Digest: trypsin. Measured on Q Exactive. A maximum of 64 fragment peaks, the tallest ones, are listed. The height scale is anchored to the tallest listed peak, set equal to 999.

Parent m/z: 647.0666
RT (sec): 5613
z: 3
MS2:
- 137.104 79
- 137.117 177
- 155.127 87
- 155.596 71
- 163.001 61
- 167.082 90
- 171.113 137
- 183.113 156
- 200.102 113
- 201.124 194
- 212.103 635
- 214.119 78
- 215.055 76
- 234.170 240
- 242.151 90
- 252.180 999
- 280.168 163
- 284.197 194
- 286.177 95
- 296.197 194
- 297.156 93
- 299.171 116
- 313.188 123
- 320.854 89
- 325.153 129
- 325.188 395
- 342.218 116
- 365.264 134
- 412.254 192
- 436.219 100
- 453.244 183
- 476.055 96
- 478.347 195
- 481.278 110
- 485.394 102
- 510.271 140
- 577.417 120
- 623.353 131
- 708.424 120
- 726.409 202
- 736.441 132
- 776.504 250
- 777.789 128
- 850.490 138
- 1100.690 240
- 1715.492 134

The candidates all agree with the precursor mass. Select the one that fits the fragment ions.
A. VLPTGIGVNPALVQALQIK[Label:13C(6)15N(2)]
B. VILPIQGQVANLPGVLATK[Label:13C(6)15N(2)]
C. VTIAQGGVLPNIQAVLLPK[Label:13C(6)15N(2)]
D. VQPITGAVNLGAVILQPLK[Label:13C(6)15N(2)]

C fits best.

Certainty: 0.99
Assignments: 155.127 [y1], 252.180 [y2], 365.264 [y3], 478.347 [y4], 577.417 [y5], 776.504 [y7], 1100.690 [y10], 201.124 [b2], 726.409 [b8], 137.117 [y1-H2O], 234.170 [y2-H2O], 183.113 [b2-H2O], 296.197 [b3-H2O], 214.119 [int GGV], 284.197 [int AVL], 286.177 [int TIA], 299.171 [int QAV], 313.188 [int IAQ], 325.188 [int LPN], 412.254 [int IQAV], 453.244 [int PNIQ], 623.353 [int PNIQAV]